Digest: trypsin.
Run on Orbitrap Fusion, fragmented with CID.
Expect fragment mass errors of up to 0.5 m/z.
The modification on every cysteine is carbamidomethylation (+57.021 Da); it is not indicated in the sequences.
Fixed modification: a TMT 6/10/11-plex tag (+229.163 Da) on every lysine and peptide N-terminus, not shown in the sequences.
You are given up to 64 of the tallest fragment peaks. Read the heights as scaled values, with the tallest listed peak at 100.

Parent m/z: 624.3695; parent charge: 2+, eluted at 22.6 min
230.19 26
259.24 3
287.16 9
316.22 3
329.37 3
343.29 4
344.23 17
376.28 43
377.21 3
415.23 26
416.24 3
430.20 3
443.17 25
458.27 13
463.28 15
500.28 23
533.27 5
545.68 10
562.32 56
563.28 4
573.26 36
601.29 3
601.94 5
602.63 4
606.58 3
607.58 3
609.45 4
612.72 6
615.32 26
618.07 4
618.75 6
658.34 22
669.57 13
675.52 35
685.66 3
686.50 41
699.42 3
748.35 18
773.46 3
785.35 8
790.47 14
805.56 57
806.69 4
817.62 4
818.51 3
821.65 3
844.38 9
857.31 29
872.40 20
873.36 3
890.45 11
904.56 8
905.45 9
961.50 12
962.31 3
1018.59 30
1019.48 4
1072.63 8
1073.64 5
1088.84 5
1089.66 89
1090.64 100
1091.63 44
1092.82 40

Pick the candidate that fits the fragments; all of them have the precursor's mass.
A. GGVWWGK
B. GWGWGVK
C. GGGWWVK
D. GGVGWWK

D; GGVGWWK.

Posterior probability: 0.99
Ions assigned:
805.56,y4
562.32,y2
376.28,y1
686.50,b5
615.32,precursor-H2O^2+
415.23,a3
443.17,b3
500.28,b4
658.34,a5
872.40,b6
748.35,y3
344.23,b2
961.50,y6
287.16,b1
904.56,y5
806.69,y4 isotope
563.28,y2 isotope
377.21,y1 isotope
873.36,b6 isotope
962.31,y6 isotope
259.24,a1
316.22,a2